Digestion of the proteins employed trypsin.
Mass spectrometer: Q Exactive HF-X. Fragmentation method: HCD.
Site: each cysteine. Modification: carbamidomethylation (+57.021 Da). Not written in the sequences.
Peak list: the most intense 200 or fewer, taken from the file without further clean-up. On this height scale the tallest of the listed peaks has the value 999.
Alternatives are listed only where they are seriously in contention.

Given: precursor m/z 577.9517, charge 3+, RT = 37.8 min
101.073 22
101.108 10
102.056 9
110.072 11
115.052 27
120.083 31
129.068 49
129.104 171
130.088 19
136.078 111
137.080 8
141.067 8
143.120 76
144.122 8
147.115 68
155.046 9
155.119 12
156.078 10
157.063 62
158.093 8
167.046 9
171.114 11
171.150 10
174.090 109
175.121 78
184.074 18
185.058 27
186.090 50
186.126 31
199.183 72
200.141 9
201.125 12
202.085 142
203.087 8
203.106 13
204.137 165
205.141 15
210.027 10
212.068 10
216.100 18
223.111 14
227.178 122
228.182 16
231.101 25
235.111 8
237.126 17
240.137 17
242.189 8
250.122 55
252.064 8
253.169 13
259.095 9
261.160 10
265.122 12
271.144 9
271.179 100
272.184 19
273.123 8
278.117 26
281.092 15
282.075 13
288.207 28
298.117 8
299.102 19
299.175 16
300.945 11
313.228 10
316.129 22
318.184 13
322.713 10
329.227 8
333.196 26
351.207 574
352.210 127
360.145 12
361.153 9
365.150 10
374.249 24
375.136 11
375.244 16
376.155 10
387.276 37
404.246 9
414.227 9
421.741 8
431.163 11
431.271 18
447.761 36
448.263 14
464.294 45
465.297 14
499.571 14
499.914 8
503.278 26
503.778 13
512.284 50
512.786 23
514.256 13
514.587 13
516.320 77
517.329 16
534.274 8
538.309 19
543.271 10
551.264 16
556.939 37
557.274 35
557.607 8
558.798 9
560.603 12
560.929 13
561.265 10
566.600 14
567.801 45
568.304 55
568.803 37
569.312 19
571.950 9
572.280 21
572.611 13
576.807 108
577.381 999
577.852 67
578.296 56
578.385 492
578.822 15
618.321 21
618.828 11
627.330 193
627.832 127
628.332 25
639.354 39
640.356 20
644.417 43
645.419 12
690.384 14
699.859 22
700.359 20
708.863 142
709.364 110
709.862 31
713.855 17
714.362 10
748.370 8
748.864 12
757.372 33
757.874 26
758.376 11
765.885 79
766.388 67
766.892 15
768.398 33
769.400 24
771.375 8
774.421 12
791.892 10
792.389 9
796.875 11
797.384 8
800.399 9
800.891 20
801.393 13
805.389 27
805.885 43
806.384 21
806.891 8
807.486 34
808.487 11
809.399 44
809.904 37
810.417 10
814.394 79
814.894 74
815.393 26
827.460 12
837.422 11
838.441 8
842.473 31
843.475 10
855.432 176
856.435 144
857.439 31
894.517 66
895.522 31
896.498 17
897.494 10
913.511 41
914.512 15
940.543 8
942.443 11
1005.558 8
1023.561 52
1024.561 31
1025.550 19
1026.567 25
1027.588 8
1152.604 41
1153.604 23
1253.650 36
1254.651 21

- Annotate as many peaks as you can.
  101.108 immonium K
102.056 immonium E
136.078 immonium Y
137.080 immonium Y M+1
158.093 y1-NH3
174.090 a2
175.121 y1
184.074 b2-H2O
185.058 b2-NH3
202.085 b2
203.087 b2 M+1
271.179 y2-NH3
272.184 y2-NH3 M+1
288.207 y2
298.117 b3-H2O
299.102 b3-NH3
316.129 b3
322.713 y5++
360.145 internal TEE
365.150 internal SNY
387.276 y3
404.246 y6++
447.761 y7++
448.263 y7++ M+1
503.278 y8-H2O++
503.778 y8-H2O++ M+1
512.284 y8++
512.786 y8++ M+1
516.320 y4
567.801 y9-H2O++
568.304 y9-H2O++ M+1
568.803 y9-H2O++ M+2
571.950 prec-H2O+++
572.280 prec-NH3+++
572.611 prec-NH3+++ M+1
618.321 y10-H2O++
618.828 y10-H2O++ M+1
627.330 y10++
627.832 y10++ M+1
628.332 y10++ M+2
644.417 y5
645.419 y5 M+1
699.859 y11-H2O++
700.359 y11-H2O++ M+1
708.863 y11++
709.364 y11++ M+1
709.862 y11++ M+2
757.372 y12-NH3++
757.874 y12-NH3++ M+1
758.376 y12-NH3++ M+2
765.885 y12++
766.388 y12++ M+1
766.892 y12++ M+2
800.399 y13-H2O++
800.891 y13-NH3++
801.393 y13-NH3++ M+1
807.486 y6
808.487 y6 M+1
809.399 y13++
809.904 y13++ M+1
894.517 y7
895.522 y7 M+1
1005.558 y8-H2O
1023.561 y8
1024.561 y8 M+1
1152.604 y9
1153.604 y9 M+1
1253.650 y10
1254.651 y10 M+1

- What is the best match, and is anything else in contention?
  NSNYTEESYKEVIR
Confidence: 0.99
Other candidates: none
Likely interfering peptide: GAGISETYTVR (2+, m/z 577.30): b2 129.068, b3 186.090, b4 299.175, y4 538.309, y5 639.354, y6 768.398, y7 855.432